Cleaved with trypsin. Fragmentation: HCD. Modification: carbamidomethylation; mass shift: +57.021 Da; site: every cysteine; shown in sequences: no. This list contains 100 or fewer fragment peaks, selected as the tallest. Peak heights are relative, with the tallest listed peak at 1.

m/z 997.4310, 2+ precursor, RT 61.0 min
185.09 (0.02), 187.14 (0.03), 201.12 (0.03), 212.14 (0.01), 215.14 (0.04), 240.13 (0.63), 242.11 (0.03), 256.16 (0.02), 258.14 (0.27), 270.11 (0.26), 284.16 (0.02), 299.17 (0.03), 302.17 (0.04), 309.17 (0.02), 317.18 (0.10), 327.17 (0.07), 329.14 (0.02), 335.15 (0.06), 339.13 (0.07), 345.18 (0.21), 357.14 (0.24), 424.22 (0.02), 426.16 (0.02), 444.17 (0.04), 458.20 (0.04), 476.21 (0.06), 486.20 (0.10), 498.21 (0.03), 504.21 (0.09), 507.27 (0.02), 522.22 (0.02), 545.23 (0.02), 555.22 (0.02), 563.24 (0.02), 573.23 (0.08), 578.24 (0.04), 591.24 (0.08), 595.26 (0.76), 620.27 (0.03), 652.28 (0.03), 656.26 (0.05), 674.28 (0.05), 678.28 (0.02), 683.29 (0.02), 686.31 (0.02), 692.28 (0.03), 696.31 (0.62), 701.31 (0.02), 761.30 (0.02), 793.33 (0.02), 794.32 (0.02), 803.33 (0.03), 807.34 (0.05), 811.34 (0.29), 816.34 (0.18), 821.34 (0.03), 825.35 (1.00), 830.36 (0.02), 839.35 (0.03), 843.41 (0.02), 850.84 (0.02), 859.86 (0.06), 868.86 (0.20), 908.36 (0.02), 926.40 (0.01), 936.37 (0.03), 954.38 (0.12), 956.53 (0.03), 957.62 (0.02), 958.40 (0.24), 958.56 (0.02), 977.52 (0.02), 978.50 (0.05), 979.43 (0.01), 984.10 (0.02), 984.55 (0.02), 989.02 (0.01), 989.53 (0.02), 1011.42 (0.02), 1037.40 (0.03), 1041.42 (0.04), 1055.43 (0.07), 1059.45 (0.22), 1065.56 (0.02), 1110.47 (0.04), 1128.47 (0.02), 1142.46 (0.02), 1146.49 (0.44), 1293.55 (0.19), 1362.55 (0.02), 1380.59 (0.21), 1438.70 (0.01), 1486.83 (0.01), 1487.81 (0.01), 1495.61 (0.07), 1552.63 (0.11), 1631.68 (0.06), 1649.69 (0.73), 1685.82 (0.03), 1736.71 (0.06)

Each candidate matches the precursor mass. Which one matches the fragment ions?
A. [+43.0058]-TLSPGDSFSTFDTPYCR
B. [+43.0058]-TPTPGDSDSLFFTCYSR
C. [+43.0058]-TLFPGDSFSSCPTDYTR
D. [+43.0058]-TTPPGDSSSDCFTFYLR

A; [+43.0058]-TLSPGDSFSTFDTPYCR.

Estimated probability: 0.99
Peak annotations: 335.15 y2 +CR; 498.21 y3 +Y; 595.26 y4 +P; 696.31 y5 +T; 811.34 y6 +D; 958.40 y7 +F; 1059.45 y8 +T; 1146.49 y9 +S; 1293.55 y10 +F; 1380.59 y11 +S; 1495.61 y12 +D; 1552.63 y13 +G; 1649.69 y14 +P; 825.35 y14(2+); 1736.71 y15 +S; 868.86 y15(2+); 258.14 b2 +[+43.0058]-TL; 345.18 b3 +S; 701.31 b7; 578.24 y4-17; 793.33 y6-18; 1128.47 y9-18; 1631.68 y14-18; 816.34 y14-18(2+); 859.86 y15-18(2+); 240.13 b2-18; 327.17 b3-18; 424.22 b4-18; 683.29 b7-18; 830.36 b8-18; 317.18 a3; 185.09 internal SP; 201.12 internal LS; 242.11 internal SPG; 270.11 internal PGD; 357.14 internal SPGD; 504.21 internal PGDSF; 591.24 internal PGDSFS